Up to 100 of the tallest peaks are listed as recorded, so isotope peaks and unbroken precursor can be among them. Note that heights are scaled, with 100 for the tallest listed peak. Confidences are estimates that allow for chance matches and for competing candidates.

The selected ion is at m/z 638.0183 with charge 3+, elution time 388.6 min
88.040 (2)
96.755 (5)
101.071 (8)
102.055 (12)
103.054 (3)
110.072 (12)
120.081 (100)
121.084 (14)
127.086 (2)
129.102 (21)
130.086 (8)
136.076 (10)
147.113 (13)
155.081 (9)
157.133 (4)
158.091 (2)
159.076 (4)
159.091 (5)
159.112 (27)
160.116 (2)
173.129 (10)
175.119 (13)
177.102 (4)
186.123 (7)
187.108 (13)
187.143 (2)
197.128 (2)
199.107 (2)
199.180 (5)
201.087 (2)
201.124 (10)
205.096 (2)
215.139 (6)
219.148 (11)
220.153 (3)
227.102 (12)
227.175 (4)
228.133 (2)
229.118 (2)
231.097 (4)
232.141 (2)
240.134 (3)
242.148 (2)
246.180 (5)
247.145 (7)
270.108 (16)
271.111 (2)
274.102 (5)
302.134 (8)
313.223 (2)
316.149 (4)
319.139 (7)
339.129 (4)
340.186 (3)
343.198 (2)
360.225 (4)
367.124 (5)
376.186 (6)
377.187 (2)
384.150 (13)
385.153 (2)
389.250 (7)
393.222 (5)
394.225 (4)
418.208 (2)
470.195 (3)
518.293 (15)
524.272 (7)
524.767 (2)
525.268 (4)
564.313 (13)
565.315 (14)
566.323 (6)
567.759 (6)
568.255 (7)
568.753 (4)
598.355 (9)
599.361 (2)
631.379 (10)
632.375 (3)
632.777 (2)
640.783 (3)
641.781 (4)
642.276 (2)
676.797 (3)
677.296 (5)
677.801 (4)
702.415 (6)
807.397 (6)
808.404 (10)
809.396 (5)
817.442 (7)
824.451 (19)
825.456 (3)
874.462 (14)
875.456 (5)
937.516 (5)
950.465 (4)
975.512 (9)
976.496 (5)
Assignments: y1 = 175.119, y3 = 389.250, y4 = 518.293, y5 = 631.379, y6 = 702.415, y7 = 817.442, y8 = 874.462, y9 = 975.512, b6 = 598.355, b8 = 824.451, y1-NH3 = 158.091, y3-H2O 2+ = 186.123, y6-NH3 2+ = 343.198, b2-H2O = 240.134, imm. D = 88.040, imm. E = 102.055, b6 isotope = 599.361, b8 isotope = 825.456
Peptide matches: {"KELGGLPEITGDAIELTR": "99%"}
Theoretical neutral mass: 1911.0313 Da; Error: +0.9 ppm; Share of listed intensity explained: 19%; Cleavages seen: 10 of 17; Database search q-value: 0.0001; Observed mass: 1911.033 Da; Residues the ladder does not order: K1-L6, P7-E8, L16-T17

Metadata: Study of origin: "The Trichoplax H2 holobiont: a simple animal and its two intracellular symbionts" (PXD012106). Sample source (organism): Trichoplax sp. H2. Digestion of the proteins employed trypsin. Mass spectrometer Q Exactive, fragmentation HCD.